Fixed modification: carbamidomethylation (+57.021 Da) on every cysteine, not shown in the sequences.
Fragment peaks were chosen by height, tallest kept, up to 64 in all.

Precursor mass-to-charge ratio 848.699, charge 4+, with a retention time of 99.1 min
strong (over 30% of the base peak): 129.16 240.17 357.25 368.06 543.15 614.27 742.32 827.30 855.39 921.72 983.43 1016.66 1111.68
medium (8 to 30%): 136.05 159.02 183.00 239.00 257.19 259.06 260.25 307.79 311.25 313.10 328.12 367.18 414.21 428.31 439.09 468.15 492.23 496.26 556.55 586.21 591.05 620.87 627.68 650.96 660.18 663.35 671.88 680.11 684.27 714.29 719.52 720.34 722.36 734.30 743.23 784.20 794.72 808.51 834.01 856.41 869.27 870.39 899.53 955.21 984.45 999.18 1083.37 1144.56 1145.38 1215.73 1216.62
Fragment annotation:
260.25 → y2
357.25 → y3
1016.66 → y8
1144.56 → y9
1215.73 → y10
414.21 → b3
543.15 → b4
614.27 → b5
307.79 → b5^2
742.32 → b6
855.39 → b7
428.31 → b7^2
983.43 → b8
492.23 → b8^2
1111.68 → b9
556.55 → b9^2
684.27 → b11^2
257.19 → a2
714.29 → a6
129.16 → a1 or y1-H2O
743.23 → b6 13C
856.41 → b7 13C
984.45 → b8 13C
Ranking:
1) RQEEAQLQQQQAQLLQQQAQFQQQQPLK 99%
Modifications: none
Organism: Saccharomyces cerevisiae
Precursor neutral mass: 3390.767 Da
Order taken from the database: R1-E3, A12-Q18, F21-Q25, L27-K28

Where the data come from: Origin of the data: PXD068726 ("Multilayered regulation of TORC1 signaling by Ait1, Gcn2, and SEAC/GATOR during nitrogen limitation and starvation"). Species sampled: Saccharomyces cerevisiae. Proteins were proteolysed with trypsin. Instrument | Orbitrap Fusion Lumos. Fragment masses are of low resolution, good to about 0.5 m/z.